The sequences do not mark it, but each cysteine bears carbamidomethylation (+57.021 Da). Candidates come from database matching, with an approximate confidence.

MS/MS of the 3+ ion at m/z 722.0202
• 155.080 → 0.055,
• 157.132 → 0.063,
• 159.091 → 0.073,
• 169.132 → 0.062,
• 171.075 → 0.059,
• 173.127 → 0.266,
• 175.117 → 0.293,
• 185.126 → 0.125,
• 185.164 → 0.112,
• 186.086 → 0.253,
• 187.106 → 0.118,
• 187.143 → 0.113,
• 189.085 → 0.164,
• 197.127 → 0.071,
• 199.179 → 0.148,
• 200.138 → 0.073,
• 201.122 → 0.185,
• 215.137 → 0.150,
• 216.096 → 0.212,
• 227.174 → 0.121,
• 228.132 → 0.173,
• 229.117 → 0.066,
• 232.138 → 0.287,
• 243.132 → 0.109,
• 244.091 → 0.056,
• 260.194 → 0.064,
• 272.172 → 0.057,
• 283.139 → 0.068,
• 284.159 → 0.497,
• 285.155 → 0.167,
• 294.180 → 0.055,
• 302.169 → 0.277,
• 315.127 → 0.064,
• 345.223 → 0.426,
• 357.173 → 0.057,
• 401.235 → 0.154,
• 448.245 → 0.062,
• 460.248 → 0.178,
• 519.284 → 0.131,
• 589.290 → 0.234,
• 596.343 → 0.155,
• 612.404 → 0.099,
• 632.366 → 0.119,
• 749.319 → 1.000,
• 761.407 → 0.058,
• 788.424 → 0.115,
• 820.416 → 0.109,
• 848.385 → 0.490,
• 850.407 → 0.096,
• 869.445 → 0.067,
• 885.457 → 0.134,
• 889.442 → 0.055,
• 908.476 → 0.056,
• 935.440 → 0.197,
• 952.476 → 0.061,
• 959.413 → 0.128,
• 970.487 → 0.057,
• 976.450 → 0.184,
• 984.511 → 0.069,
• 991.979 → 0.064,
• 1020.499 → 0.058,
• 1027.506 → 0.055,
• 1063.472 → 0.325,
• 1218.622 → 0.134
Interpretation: STIVGQLDSSLSQVCEDIGR, probability 99%
Mods: only the fixed ones
Chemical formula: C88H150N26O35S
Calculated mass: 2163.0478 Da
Precursor mass error: -4.2 ppm
Cleavages seen: 12 of 19
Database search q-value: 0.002
Residues whose order the peaks leave open: S1-T2, G5-L11
What each peak is: 171.075 is b2-H2O | 173.127 is SL-CO internal | 175.117 is y1 | 186.086 is GQ internal | 187.143 is TI-CO internal | 189.085 is b2 | 197.127 is TI-H2O internal | 200.138 is QV-CO internal | 201.122 is SL internal | 215.137 is TI internal | 216.096 is SQ internal | 228.132 is QV internal | 229.117 is LD internal | 232.138 is y2 | 284.159 is b3-H2O | 285.155 is VGQ internal | 302.169 is b3 | 345.223 is y3 | 357.173 is QLD internal | 401.235 is b4 | 460.248 is y4 | 589.290 is y5 | 749.319 is y6 | 848.385 is y7 | 959.413 is y8-NH3 | 970.487 is b10-H2O | 976.450 is y8 | 1063.472 is y9

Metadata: Protein digestion was performed with trypsin. Acquisition instrument: Q Exactive.